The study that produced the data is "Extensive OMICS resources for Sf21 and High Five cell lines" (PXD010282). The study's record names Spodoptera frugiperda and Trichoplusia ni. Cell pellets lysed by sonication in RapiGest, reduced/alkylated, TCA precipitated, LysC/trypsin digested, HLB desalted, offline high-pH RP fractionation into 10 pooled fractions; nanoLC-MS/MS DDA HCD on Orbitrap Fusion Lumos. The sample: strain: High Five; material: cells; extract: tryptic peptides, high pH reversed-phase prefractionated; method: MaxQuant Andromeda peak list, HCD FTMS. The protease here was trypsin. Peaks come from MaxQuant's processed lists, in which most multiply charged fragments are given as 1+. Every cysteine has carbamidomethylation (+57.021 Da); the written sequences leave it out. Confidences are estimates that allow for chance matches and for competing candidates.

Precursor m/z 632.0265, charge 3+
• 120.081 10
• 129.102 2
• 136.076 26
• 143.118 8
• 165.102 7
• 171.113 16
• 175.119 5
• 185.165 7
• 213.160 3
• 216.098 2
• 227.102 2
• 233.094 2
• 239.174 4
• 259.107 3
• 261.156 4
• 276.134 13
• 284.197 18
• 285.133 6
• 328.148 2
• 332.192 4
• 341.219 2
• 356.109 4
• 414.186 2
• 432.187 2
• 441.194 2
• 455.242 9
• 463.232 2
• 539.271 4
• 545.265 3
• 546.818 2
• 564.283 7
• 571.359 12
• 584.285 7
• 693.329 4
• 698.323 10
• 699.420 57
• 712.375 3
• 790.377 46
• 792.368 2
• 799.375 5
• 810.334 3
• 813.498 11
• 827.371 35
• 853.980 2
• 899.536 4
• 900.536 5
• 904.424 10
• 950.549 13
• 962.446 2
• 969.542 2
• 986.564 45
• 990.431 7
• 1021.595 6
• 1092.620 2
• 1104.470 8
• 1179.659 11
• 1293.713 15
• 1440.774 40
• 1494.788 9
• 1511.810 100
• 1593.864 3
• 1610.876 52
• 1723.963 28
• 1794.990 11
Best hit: VALVAFNSAAHNKPSLVR, almost certain, 99%
Monoisotopic mass: 1893.0585 Da
Precursor mass error: -0.4 ppm
Matched intensity: 52%
Backbone bonds with an ion: 13 of 17
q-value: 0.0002
Source protein: Cullin-associated NEDD8-dissociated protein 1 (LOC113496611, A0A7E5VTL8)
Organism: Trichoplusia ni
Assigned peaks:
  120.081 immonium F
  143.118 a2
  171.113 b2
  175.119 y1
  185.165 int(LV-CO)
  213.160 int(LV)
  284.197 b3
  341.219 y6-H2O++
  546.818 y10++
  571.359 y5
  712.375 y13-NH3++
  813.498 y7
  853.980 y16-NH3++
  950.549 y8
  1021.595 y9
  1092.620 y10
  1179.659 y11
  1293.713 y12
  1440.774 y13
  1494.788 y14-NH3
  1511.810 y14
  1593.864 y15-NH3
  1610.876 y15
  1723.963 y16
  1794.990 y17